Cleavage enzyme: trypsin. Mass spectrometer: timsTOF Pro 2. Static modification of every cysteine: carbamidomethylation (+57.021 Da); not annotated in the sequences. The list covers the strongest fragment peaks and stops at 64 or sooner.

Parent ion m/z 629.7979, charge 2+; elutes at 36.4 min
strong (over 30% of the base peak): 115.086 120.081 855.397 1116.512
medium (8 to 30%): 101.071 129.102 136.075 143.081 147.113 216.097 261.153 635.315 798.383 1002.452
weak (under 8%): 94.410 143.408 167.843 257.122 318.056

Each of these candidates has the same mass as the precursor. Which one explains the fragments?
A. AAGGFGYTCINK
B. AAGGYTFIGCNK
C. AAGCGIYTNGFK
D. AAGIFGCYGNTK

(A)

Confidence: 99%
Ion assignments: 147.113: y1 +K, 261.153: y2 +N, 635.315: y5 +TCI, 798.383: y6 +Y, 855.397: y7 +G, 1002.452: y8 +F, 1116.512: y10 +GG, 143.081: b2 +AA, 257.122: b4 +GG, 129.102: y1-H2O, 115.086: a2, 120.081: F immonium, 136.075: Y immonium